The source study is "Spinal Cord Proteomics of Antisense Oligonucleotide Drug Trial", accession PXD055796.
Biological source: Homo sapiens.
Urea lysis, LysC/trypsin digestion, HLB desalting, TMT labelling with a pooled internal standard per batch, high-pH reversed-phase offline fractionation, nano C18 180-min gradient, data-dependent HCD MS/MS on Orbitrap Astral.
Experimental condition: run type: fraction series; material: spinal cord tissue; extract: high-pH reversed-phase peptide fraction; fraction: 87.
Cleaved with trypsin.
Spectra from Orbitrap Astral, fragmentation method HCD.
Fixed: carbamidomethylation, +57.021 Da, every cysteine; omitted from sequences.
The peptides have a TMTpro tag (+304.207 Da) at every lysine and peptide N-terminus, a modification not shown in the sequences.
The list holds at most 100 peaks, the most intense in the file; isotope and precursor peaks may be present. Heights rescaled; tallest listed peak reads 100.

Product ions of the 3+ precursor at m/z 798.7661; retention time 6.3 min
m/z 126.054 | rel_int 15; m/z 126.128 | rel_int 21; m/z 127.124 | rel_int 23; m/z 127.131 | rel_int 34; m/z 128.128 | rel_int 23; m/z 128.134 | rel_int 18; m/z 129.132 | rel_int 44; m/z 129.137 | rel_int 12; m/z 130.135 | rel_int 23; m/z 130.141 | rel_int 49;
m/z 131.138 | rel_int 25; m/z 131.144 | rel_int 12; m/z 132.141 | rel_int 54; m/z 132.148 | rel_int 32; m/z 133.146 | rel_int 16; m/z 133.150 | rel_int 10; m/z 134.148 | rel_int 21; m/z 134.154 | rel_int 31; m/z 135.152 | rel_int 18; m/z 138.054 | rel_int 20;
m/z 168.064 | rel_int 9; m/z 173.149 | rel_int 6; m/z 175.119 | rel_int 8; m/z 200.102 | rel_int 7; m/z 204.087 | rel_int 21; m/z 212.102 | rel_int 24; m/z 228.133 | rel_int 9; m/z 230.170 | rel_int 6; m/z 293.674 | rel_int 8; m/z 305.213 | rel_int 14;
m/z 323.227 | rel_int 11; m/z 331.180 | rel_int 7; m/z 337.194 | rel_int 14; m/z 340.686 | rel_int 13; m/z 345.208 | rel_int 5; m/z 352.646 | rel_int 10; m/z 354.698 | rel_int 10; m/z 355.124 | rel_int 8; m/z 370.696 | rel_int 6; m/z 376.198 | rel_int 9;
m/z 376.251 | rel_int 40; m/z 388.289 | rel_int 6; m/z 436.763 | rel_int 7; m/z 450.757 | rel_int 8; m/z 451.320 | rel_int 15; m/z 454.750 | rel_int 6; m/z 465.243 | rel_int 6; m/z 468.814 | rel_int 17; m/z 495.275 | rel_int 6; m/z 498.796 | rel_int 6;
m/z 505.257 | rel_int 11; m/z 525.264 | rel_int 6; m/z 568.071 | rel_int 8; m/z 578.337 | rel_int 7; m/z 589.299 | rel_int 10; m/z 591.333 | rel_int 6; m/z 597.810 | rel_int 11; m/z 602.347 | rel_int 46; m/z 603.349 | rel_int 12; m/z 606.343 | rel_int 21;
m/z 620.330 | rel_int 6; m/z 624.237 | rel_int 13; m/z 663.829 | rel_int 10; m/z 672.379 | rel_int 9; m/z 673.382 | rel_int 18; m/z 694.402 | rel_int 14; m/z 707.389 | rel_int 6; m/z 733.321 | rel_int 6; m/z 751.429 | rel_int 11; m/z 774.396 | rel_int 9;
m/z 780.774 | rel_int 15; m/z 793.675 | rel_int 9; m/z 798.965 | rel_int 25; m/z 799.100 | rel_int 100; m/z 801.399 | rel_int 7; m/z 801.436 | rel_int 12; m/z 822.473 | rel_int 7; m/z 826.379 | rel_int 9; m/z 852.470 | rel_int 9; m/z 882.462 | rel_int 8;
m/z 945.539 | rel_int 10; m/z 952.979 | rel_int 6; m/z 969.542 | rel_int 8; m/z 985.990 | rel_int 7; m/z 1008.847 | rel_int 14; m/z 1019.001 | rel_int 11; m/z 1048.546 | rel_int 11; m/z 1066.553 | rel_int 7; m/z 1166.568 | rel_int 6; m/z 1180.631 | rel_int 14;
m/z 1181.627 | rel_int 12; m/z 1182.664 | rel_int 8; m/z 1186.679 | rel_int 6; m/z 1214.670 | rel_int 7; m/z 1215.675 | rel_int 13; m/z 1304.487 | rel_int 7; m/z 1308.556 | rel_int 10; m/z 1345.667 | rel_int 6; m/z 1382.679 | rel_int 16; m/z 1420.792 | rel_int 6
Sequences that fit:
- APEAQVSVQPNFQQDK: very high
Calculated monoisotopic mass: 2393.2836 Da | Precursor mass error: -3.0 ppm | Matched intensity: 49% | Backbone bonds with an ion: 9 of 15 | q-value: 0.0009 | From protein: Prostaglandin-H2 D-isomerase (PTGDS, P41222) | Observed mass: 2393.276 Da | Peptide ends: one end was not made by the enzyme | Residues whose order the peaks leave open: P2-E3, V6-Q9, P10-N11, Q14-D15
Annotated peaks: 126.128: reporter ion | 127.124: reporter ion | 127.131: reporter ion | 128.128: reporter ion | 128.134: reporter ion | 129.132: reporter ion | 129.137: reporter ion | 130.135: reporter ion | 130.141: reporter ion | 131.138: reporter ion | 131.144: reporter ion | 132.141: reporter ion | 132.148: reporter ion | 133.146: reporter ion | 133.150: reporter ion | 134.148: reporter ion | 134.154: reporter ion | 135.152: reporter ion | 305.213: intact tag | 376.251: b1+ | 451.320: y1+ | 525.264: int PEAQV | 602.347: b3+ | 603.349: b3+ 13C | 673.382: b4+ | 694.402: y3+ | 801.436: b5+ | 822.473: y4+ | 952.979: y14-NH3++ | 969.542: y5+ | 1066.553: y6-NH3+ | 1180.631: y7+ | 1181.627: y7+ 13C | 1186.679: a9+ | 1214.670: b9+